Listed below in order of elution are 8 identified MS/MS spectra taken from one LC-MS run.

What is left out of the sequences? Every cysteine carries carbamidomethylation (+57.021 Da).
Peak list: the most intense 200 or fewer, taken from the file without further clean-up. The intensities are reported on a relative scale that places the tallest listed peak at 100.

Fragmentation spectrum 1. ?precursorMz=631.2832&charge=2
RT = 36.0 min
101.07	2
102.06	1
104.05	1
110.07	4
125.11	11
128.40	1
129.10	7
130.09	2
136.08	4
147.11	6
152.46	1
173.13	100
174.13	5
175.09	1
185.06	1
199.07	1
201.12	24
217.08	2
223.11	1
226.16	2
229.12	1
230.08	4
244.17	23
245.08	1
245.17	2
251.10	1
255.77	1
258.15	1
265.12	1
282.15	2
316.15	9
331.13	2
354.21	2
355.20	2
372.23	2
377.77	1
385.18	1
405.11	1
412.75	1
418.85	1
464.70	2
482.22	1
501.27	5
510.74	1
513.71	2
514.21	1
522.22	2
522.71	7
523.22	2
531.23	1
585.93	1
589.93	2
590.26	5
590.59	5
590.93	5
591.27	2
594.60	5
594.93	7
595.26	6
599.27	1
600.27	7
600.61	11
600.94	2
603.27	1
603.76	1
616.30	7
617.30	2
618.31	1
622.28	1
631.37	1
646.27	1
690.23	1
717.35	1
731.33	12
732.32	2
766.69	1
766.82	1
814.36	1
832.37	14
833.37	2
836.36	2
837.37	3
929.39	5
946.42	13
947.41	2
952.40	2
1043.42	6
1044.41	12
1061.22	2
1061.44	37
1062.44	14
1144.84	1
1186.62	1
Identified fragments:
Q immonium	101.07
E immonium	102.06
y1-H2O	129.10
y1-NH3	130.09
y1	147.11
a2	173.13
a2 iso1	174.13
b2	201.12
y2-H2O	226.16
int(LD)	229.12
int(DN)	230.08
y2	244.17
int(DE)	245.08
y2 iso1	245.17
b3	316.15
int(DNT)	331.13
y3-H2O	354.21
y3-NH3	355.20
y3	372.23
y8-H2O²⁺	464.70
y4	501.27
y9-H2O²⁺	522.22
y9-NH3²⁺	522.71
y9²⁺	531.23
y5-NH3	599.27
y5	616.30
y5 iso1	617.30
y5 iso2	618.31
p-H2O²⁺	622.28
b6	646.27
y6	731.33
y7-H2O	814.36
y7	832.37
y7 iso1	833.37
y8-NH3	929.39
y8	946.42
y8 iso1	947.41
y9-H2O	1043.42
y9-NH3	1044.41
y9	1061.44
y9 iso1	1062.44
Sequences that fit: {"SLDNTDDEQPK": "99%"}
Mass error: +3.8 ppm
Bonds covered: 9 of 10
Residues whose order the peaks leave open: S1-L2

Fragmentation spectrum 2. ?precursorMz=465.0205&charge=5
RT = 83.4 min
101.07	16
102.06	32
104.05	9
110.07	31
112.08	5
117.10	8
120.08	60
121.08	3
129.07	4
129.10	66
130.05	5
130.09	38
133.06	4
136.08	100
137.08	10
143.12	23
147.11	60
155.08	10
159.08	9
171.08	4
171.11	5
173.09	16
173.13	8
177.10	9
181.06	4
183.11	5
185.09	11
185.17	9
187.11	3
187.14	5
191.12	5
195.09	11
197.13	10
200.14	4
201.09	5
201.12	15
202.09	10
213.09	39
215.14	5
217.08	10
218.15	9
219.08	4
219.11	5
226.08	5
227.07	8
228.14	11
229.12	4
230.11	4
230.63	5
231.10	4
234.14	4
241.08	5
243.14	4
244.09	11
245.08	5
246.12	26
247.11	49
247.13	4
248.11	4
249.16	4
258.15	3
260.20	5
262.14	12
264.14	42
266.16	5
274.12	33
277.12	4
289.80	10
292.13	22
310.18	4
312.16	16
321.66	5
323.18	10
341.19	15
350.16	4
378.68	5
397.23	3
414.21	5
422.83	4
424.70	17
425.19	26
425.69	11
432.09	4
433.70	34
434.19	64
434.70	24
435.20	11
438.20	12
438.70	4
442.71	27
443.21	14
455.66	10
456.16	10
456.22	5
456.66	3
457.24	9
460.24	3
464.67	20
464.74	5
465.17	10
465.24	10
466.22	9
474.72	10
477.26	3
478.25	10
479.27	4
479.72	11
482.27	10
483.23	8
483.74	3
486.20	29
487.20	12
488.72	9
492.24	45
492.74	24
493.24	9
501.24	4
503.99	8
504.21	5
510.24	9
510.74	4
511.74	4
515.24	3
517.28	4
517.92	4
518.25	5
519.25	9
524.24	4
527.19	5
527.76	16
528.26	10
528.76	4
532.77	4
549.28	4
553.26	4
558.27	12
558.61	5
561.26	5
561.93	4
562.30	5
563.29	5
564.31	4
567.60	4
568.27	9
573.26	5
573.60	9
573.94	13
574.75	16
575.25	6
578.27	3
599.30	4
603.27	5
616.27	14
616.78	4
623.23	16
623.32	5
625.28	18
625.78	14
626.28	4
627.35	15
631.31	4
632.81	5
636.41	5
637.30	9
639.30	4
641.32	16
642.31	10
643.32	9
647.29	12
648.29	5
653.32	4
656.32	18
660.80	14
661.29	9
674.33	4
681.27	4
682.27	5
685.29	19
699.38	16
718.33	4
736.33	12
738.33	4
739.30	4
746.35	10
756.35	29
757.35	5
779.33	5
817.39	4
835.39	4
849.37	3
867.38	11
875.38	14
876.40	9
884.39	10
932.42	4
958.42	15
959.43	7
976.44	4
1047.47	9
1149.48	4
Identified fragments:
a1	101.07
E immonium	102.06
H immonium	110.07
y1-H2O	129.10
y1-NH3	130.09
Y immonium	136.08
Y immonium iso1	137.08
int(AV-CO)	143.12
y1	147.11
int(TA-H2O)	155.08
int(AV)	171.11
int(TA)	173.09
int(PD-CO)	185.09
int(HG)	195.09
int(VQ-CO)	200.14
int(PD)	213.09
int(DE-CO)	217.08
int(DE-H2O)	227.07
int(VQ)	228.14
int(ET)	231.10
int(QD)	244.09
int(DE)	245.08
a2	264.14
y2-H2O	266.16
b2-H2O	274.12
b2	292.13
int(PDV)	312.16
y3-H2O	323.18
y3	341.19
y6²⁺	378.68
y7-H2O²⁺	433.70
y7-NH3²⁺	434.19
y7-NH3²⁺ iso1	434.70
int(YRD)	435.20
y7²⁺	442.71
y7²⁺ iso1	443.21
y4-H2O	460.24
y4	478.25
y8-H2O²⁺	483.23
y8-H2O²⁺ iso1	483.74
b4-H2O	486.20
y8²⁺	492.24
y8²⁺ iso1	492.74
y8²⁺ iso2	493.24
b4	504.21
b8-H2O²⁺	510.24
b8-H2O²⁺ iso1	510.74
y13³⁺	519.25
y9²⁺	527.76
y9²⁺ iso1	528.26
y9²⁺ iso2	528.76
y14³⁺	573.60
y14³⁺ iso1	573.94
b9-H2O²⁺	574.75
b10-H2O²⁺	625.28
b10-H2O²⁺ iso1	625.78
y5	641.32
b11-H2O²⁺	660.80
b11-H2O²⁺ iso1	661.29
y6-H2O	738.33
y6-NH3	739.30
int(PDVYRD)	746.35
y6	756.35
y6 iso1	757.35
y7-NH3	867.38
y7	884.39
y16-NH3²⁺	958.42
b9-NH3	1149.48
Sequences that fit: {"QYPDVYRDETAVQDYHGHK": "99%"}
Mass error: +6.6 ppm
Bonds covered: 12 of 18
Residues whose order the peaks leave open: Q1-Y2, P3-D4, R7-T10, G17-H18

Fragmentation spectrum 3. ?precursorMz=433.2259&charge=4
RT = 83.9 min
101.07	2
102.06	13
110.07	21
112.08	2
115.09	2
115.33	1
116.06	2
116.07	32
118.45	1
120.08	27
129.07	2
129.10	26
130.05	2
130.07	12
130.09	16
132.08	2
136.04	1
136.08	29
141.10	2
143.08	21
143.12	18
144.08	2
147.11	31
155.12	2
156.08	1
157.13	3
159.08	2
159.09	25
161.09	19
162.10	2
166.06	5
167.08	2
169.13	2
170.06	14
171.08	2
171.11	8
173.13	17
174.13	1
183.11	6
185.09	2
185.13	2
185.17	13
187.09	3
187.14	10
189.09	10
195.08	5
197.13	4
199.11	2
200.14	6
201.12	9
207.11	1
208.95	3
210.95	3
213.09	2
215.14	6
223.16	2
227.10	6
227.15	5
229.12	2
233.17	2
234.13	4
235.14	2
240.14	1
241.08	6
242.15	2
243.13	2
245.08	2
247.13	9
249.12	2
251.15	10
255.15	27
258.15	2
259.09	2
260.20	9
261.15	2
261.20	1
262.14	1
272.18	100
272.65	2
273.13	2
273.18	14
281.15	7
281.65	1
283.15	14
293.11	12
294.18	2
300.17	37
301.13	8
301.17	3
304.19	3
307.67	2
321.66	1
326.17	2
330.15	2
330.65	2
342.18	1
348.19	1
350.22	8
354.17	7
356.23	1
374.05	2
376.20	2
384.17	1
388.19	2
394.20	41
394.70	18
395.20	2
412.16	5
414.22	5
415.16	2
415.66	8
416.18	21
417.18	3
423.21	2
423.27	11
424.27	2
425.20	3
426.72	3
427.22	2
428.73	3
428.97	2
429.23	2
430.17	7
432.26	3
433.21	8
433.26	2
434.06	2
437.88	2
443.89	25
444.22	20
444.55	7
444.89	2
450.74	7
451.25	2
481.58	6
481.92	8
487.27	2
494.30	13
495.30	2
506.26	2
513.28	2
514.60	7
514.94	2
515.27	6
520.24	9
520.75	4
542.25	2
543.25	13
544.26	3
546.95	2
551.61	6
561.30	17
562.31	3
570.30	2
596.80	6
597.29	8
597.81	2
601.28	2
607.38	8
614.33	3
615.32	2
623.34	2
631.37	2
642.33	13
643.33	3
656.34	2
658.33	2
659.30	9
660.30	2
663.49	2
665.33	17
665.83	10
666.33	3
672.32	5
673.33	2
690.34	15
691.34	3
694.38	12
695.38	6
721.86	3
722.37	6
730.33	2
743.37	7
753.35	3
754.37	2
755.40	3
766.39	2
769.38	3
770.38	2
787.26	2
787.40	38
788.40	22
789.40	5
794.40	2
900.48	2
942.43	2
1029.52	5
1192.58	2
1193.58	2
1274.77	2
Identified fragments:
E immonium	102.06
H immonium	110.07
y1-H2O	129.10
y2-NH3²⁺	130.07
y1-NH3	130.09
Y immonium	136.08
y1	147.11
a2	161.09
a2 iso1	162.10
b2-H2O	171.08
b2	189.09
y2-H2O	258.15
y4²⁺	281.15
y4²⁺ iso1	281.65
b6-H2O²⁺	342.18
int(VIH)	350.22
y6²⁺	394.20
y6²⁺ iso1	394.70
y6²⁺ iso2	395.20
int(HYE-H2O)	412.16
int(IHY)	414.22
p-H2O⁴⁺	428.73
p-NH3⁴⁺	428.97
p-NH3⁴⁺ iso1	429.23
int(HYE)	430.17
y10³⁺	443.89
y10³⁺ iso1	444.22
y10³⁺ iso2	444.55
y10³⁺ iso3	444.89
y7²⁺	450.74
y11³⁺	481.58
y11³⁺ iso1	481.92
y8-H2O²⁺	506.26
int(VIHY)	513.28
y12³⁺	514.60
y12³⁺ iso1	514.94
y8²⁺	515.27
int(IHYE)	543.25
int(IHYE) iso1	544.26
y4	561.30
y4 iso1	562.31
y9²⁺	596.80
y9²⁺ iso1	597.29
y10²⁺	665.33
y10²⁺ iso1	665.83
y10²⁺ iso2	666.33
y5	690.34
y11²⁺	721.86
y6-H2O	769.38
y6-H2O iso1	770.38
y6	787.40
y6 iso1	788.40
y6 iso2	789.40
y7	900.48
y8	1029.52
y9	1192.58
y9 iso1	1193.58
Sequences that fit: {"STVIHYEIPEEREK": "99%"}
Mass error: +3.6 ppm
Bonds covered: 10 of 13
Residues whose order the peaks leave open: S1-T2, E11-E13

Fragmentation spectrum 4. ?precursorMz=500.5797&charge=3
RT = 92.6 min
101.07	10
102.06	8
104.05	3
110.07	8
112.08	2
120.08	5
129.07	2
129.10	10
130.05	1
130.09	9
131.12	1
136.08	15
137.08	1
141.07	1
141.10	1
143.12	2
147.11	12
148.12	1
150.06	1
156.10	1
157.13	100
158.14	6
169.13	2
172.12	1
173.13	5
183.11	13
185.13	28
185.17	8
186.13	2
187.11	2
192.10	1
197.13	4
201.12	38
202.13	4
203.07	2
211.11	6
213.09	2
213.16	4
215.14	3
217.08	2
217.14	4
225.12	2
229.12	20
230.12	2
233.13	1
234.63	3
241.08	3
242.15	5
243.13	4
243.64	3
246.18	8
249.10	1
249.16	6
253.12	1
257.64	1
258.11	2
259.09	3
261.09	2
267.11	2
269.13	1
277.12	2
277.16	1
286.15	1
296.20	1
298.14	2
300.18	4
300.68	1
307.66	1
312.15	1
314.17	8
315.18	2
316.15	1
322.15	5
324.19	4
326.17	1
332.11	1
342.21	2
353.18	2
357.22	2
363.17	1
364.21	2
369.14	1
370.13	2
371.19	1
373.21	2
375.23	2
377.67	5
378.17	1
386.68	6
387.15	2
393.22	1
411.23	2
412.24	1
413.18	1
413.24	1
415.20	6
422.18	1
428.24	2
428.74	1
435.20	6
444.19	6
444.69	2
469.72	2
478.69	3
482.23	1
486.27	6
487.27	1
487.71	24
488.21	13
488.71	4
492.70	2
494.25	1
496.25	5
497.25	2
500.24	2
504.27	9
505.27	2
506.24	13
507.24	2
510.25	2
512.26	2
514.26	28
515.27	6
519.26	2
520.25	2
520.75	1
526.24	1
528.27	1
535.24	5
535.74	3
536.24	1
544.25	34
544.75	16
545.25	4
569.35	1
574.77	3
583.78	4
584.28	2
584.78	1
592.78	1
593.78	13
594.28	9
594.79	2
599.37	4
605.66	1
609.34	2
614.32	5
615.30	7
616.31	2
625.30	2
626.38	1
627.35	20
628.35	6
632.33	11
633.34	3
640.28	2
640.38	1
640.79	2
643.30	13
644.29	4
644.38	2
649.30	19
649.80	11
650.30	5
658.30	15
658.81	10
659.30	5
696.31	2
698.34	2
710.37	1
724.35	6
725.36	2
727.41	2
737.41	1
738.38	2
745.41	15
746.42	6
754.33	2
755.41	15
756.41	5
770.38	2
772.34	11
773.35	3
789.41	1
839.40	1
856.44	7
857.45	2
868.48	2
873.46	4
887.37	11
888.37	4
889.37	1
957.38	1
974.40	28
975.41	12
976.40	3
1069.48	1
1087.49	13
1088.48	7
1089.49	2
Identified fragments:
E immonium	102.06
M immonium	104.05
H immonium	110.07
y1	150.06
a2	157.13
a2 iso1	158.14
int(LS-CO)	173.13
int(LS-H2O)	183.11
b2	185.13
int(VL-CO)	185.17
b2 iso1	186.13
int(LS)	201.12
int(LS) iso1	202.13
int(SD)	203.07
int(EV-H2O)	211.11
int(VL)	213.16
int(IE-CO)	215.14
int(IE-H2O)	225.12
int(EV)	229.12
int(EV) iso1	230.12
int(IE)	243.13
y2-H2O	261.09
int(RE)	286.15
int(LSD-H2O)	298.14
b3	314.17
b3 iso1	315.18
int(LSD)	316.15
y5²⁺	322.15
int(IEV-H2O)	324.19
int(SDE)	332.11
int(IEV)	342.21
y6-H2O²⁺	377.67
y6-H2O²⁺ iso1	378.17
y6²⁺	386.68
y3	435.20
y7²⁺	444.19
y7²⁺ iso1	444.69
y8-H2O²⁺	478.69
y8²⁺	487.71
y8²⁺ iso1	488.21
y8²⁺ iso2	488.71
int(EHAR)	494.25
y4	506.24
y4 iso1	507.24
y9-H2O²⁺	535.24
y9-H2O²⁺ iso1	535.74
y9-H2O²⁺ iso2	536.24
y9²⁺	544.25
y9²⁺ iso1	544.75
y9²⁺ iso2	545.25
y10²⁺	593.78
y10²⁺ iso1	594.28
y10²⁺ iso2	594.79
y5	643.30
y11-H2O²⁺	649.30
y11-H2O²⁺ iso1	649.80
y11-H2O²⁺ iso2	650.30
y11²⁺	658.30
y11²⁺ iso1	658.81
y11²⁺ iso2	659.30
b7-H2O	710.37
y6-H2O	754.33
y6	772.34
y6 iso1	773.35
y7	887.37
y7 iso1	888.37
y7 iso2	889.37
y8-NH3	957.38
y8	974.40
y8 iso1	975.41
y9-H2O	1069.48
y9	1087.49
y9 iso1	1088.48
y9 iso2	1089.49
Sequences that fit: {"AIEVLSDEHAREM": "99%"}
Mass error: +5.8 ppm
Bonds covered: 10 of 12
Residues whose order the peaks leave open: A1-I2, R11-E12

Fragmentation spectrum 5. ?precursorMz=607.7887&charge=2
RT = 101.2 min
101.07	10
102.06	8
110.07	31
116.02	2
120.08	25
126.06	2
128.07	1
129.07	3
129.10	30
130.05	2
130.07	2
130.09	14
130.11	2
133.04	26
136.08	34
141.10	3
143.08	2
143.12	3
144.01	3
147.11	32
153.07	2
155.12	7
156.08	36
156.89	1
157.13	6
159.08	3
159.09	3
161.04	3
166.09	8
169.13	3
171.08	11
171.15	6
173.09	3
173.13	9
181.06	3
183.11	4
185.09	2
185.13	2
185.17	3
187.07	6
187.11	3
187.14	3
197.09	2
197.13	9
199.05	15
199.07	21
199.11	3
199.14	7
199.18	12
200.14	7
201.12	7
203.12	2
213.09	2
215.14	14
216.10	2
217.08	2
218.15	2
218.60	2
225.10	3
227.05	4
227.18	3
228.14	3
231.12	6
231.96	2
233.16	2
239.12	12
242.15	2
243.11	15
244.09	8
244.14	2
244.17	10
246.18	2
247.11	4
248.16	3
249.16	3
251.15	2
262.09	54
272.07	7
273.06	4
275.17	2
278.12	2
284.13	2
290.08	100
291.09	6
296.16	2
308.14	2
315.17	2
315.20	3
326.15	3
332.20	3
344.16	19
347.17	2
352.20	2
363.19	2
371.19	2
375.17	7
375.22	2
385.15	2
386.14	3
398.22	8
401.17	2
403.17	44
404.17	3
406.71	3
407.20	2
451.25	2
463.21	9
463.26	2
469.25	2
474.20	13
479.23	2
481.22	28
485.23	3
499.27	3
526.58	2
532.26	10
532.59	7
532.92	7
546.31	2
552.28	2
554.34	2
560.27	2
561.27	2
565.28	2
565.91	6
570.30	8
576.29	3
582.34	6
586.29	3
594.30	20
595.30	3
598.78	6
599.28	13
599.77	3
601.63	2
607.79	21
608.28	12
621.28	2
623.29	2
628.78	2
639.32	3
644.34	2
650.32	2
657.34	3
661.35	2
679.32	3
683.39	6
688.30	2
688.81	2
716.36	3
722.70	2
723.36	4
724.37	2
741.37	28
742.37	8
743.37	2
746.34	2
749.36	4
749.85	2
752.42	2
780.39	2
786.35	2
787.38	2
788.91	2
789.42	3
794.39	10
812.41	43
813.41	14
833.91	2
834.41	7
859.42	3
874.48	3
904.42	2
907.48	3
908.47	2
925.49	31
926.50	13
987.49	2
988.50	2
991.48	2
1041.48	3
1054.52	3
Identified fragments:
E immonium	102.06
H immonium	110.07
F immonium	120.08
a1	133.04
y1	156.08
int(LA-CO)	157.13
int(LA)	185.13
y2-H2O	225.10
int(HT)	239.12
y2	243.11
int(LH)	251.15
a2	262.09
b2-H2O	272.07
b2	290.08
b2 iso1	291.09
y3-H2O	326.15
int(LAF)	332.20
y3	344.16
int(LHT)	352.20
y6²⁺	371.19
a3	375.17
b3-H2O	385.15
int(FLH)	398.22
b3	403.17
b3 iso1	404.17
y7²⁺	406.71
y7²⁺ iso1	407.20
y4-H2O	463.21
b4	474.20
y4	481.22
int(FLHT)	499.27
y5-H2O	576.29
y5	594.30
y5 iso1	595.30
p-H2O²⁺	598.78
p-NH3²⁺	599.28
p²⁺	607.79
p²⁺ iso1	608.28
b5	621.28
y6-H2O	723.36
y6	741.37
y6 iso1	742.37
y6 iso2	743.37
y7-H2O	794.39
y7	812.41
y7 iso1	813.41
y8-H2O	907.48
y8	925.49
y8 iso1	926.50
Sequences that fit: {"CELAFLHTSH": "99%"}
Mass error: +6.5 ppm
Bonds covered: 8 of 9
Residues whose order the peaks leave open: C1-E2

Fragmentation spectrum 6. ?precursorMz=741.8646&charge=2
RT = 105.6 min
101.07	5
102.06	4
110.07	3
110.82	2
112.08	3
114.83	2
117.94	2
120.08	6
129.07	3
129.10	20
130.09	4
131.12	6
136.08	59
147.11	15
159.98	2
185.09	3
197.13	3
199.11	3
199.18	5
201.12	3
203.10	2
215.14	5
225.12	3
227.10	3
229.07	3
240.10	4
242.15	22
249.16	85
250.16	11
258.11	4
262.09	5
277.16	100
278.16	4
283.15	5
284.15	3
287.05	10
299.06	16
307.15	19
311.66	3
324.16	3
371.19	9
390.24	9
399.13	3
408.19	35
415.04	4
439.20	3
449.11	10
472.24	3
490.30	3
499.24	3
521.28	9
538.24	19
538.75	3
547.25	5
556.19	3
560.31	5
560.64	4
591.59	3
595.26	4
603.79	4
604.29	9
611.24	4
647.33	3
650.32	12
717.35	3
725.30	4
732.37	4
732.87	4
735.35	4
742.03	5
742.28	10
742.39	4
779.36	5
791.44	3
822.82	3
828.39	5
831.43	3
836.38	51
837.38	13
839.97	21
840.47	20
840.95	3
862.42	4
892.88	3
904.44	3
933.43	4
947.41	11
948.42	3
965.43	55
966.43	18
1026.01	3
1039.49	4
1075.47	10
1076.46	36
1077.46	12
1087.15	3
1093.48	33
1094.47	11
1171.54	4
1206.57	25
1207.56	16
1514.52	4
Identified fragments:
Q immonium	101.07
E immonium	102.06
y1-H2O	129.10
y1-NH3	130.09
Y immonium	136.08
y1	147.11
int(IT-H2O)	197.13
int(IT)	215.14
int(QE-H2O)	240.10
int(IQ)	242.15
a2	249.16
a2 iso1	250.16
int(QE)	258.11
int(TC)	262.09
b2	277.16
b2 iso1	278.16
y2	307.15
int(IQE)	371.19
b3	390.24
y3	408.19
y4	521.28
y9-H2O²⁺	538.24
y9²⁺	547.25
y10²⁺	603.79
b5	647.33
y5	650.32
y6	779.36
y7	836.38
y7 iso1	837.38
y8-H2O	947.41
y8	965.43
y8 iso1	966.43
y9-H2O	1075.47
y9-NH3	1076.46
y9-NH3 iso1	1077.46
y9	1093.48
y10	1206.57
y10 iso1	1207.56
Sequences that fit: {"YLIQEGEEITCK": "99%"}
Mass error: +5.0 ppm
Bonds covered: 10 of 11
Residues whose order the peaks leave open: Y1-L2

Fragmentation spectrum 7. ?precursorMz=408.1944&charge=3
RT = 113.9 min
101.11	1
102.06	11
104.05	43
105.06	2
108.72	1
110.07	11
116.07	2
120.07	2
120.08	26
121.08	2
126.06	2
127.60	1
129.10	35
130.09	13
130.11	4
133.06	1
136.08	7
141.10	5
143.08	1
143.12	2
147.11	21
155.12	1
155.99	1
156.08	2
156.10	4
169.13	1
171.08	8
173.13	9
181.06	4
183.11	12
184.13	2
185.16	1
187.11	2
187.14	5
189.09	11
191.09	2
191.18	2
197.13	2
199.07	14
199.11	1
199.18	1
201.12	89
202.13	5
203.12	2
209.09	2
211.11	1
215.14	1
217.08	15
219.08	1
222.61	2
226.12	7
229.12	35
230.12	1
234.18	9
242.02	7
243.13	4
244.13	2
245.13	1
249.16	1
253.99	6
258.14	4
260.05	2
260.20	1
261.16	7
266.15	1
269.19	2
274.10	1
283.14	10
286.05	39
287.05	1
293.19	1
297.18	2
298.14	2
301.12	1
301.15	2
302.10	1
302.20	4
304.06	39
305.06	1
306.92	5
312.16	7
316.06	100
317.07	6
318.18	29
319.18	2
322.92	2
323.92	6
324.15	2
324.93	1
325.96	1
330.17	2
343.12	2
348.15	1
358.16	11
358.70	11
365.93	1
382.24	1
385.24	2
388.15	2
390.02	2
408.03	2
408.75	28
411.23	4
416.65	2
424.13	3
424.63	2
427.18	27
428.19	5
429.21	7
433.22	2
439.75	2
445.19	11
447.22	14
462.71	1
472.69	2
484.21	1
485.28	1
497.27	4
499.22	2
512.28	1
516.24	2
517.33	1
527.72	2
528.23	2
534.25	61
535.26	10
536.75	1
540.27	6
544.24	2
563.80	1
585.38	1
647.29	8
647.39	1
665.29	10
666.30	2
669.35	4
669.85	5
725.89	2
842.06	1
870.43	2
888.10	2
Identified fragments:
K immonium	101.11
E immonium	102.06
M immonium	104.05
M immonium iso1	105.06
y1-H2O	129.10
y1-NH3	130.09
y1-H2O iso1	130.11
y1	147.11
int(ES-CO)	189.09
int(MS-CO)	191.09
int(ES-H2O)	199.07
a2	201.12
a2 iso1	202.13
b2-H2O	211.11
int(IE-CO)	215.14
int(ES)	217.08
int(MS)	219.08
b2	229.12
b2 iso1	230.12
int(IE)	243.13
y2-NH3	244.13
int(LM)	245.13
y2	261.16
int(SEG)	274.10
int(EGN)	301.12
y3-NH3	301.15
y3	318.18
y3 iso1	319.18
y6-H2O²⁺	324.15
a3	330.17
b3	358.16
int(SEGN)	388.15
b4-H2O	427.18
b4-H2O iso1	428.19
y4-H2O	429.21
b4	445.19
y4	447.22
y5-H2O	516.24
y5	534.25
y5 iso1	535.26
b5-H2O	540.27
y6-H2O	647.29
y6	665.29
Sequences that fit: {"DIESLMSEGNK": "99%"}
Mass error: +5.4 ppm
Bonds covered: 9 of 10
Residues whose order the peaks leave open: D1-I2

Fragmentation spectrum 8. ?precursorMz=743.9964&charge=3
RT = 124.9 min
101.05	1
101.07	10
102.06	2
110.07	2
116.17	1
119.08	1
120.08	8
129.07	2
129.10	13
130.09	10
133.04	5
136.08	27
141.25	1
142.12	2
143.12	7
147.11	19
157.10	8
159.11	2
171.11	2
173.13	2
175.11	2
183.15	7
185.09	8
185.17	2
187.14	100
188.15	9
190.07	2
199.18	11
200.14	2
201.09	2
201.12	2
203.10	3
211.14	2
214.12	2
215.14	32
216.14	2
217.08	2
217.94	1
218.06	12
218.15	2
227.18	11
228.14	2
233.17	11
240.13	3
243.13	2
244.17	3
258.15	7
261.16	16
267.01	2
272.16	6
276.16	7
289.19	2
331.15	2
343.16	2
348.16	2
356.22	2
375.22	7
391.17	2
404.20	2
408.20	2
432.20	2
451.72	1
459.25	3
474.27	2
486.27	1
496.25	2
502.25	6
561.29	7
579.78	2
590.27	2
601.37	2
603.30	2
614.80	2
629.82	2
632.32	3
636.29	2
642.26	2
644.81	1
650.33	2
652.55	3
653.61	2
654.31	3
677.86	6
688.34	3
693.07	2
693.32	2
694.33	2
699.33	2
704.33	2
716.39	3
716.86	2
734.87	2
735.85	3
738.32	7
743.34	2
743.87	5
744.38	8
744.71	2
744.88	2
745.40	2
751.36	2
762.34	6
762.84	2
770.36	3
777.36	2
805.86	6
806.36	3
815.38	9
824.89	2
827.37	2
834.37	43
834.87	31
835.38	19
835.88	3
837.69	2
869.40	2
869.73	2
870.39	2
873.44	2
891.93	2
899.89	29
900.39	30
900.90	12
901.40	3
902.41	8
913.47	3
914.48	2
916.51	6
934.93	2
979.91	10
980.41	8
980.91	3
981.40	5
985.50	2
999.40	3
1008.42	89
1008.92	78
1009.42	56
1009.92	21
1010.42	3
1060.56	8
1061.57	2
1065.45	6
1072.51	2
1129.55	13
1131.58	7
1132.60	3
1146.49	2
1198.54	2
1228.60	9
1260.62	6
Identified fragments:
int(AG-CO)	101.07
E immonium	102.06
int(AG)	129.07
y1-H2O	129.10
y1-NH3	130.09
C(cam) immonium	133.04
int(LG-CO)	143.12
y1	147.11
int(LG)	171.11
a2	187.14
a2 iso1	188.15
int(GC-CO)	190.07
b2	215.14
b2 iso1	216.14
int(SE)	217.08
int(GC)	218.06
a3	244.17
y2-H2O	258.15
b3	272.16
y2	276.16
int(LGC)	331.15
y3	375.22
a4	404.20
b4	432.20
y5	561.29
y6	632.32
y17³⁺	653.61
y11²⁺	654.31
p-NH3³⁺	738.32
y14²⁺	805.86
y14²⁺ iso1	806.36
y15²⁺	834.37
y15²⁺ iso1	834.87
y15²⁺ iso2	835.38
y15²⁺ iso3	835.88
y16²⁺	899.89
y16²⁺ iso1	900.39
y16²⁺ iso2	900.90
y16²⁺ iso3	901.40
y17²⁺	979.91
y17²⁺ iso1	980.41
y17²⁺ iso2	980.91
y18²⁺	1008.42
y18²⁺ iso1	1008.92
y18²⁺ iso2	1009.42
y18²⁺ iso3	1009.92
Sequences that fit: {"TLGCMGSSEMCRDLAGEVEK": "99%"}
Mass error: +6.3 ppm
Bonds covered: 11 of 19
Residues whose order the peaks leave open: T1-L2, S7-E9, M10-L14, G16-E17

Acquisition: Species of origin: Homo sapiens. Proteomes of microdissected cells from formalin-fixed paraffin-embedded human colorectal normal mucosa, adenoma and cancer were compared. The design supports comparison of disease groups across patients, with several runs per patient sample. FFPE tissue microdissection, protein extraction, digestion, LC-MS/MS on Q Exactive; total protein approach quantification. Recorded for this sample: material: colorectal tissue, microdissected cells (FFPE); clinical group: adenoma. Frag. method: HCD.